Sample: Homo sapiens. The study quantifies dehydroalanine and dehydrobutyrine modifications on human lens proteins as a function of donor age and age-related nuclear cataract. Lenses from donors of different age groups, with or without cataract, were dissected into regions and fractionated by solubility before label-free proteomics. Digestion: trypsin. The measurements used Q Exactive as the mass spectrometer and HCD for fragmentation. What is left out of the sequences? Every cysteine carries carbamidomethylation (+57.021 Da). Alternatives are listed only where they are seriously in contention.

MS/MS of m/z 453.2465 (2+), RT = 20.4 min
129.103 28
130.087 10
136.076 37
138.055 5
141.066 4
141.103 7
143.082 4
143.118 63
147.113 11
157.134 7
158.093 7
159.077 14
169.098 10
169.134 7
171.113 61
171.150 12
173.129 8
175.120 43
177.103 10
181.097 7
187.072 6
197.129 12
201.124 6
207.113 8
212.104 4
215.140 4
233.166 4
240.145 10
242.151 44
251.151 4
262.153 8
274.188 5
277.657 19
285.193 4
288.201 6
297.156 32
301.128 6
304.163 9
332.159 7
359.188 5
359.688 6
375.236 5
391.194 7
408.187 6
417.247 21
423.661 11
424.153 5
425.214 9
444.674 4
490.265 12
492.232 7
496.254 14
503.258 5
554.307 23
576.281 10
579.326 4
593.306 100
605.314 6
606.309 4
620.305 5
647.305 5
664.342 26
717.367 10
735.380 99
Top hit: AVAAPAYSR
Reliability: 0.99
Other contenders: nothing close
Precursor error: +2.0 ppm | Intensity explained: 63% | Cleavages seen: 7 of 8 | Source protein: Heat shock protein beta-1 (HSPB1, P04792) | Protein positions: 67-75 | Specificity: one end was not made by the enzyme | Stretches of unproven order: A1-V2
Interpreted peaks:
129.103 28 ?
130.087 10 ?
136.076 37 immonium Y
138.055 5 ?
141.066 4 ?
141.103 7 AP-CO internal
143.082 4 AA internal
143.118 63 a2
147.113 11 ?
157.134 7 ?
158.093 7 y1-NH3
159.077 14 ?
169.098 10 AP internal
169.134 7 ?
171.113 61 b2
171.150 12 ?
173.129 8 ?
175.120 43 y1
177.103 10 ?
181.097 7 ?
187.072 6 ?
197.129 12 ?
201.124 6 ?
207.113 8 ?
212.104 4 ?
215.140 4 ?
233.166 4 ?
240.145 10 ?
242.151 44 b3
251.151 4 ?
262.153 8 y2
274.188 5 ?
277.657 19 ?
285.193 4 ?
288.201 6 ?
297.156 32 y5++
301.128 6 ?
304.163 9 ?
332.159 7 PAY internal
359.188 5 y7-H2O++
359.688 6 ?
375.236 5 ?
391.194 7 ?
408.187 6 y3-NH3
417.247 21 ?
423.661 11 ?
424.153 5 ?
425.214 9 y3
444.674 4 ?
490.265 12 ?
492.232 7 ?
496.254 14 y4
503.258 5 ?
554.307 23 ?
576.281 10 y5-NH3
579.326 4 ?
593.306 100 y5
605.314 6 ?
606.309 4 ?
620.305 5 ?
647.305 5 ?
664.342 26 y6
717.367 10 y7-H2O
735.380 99 y7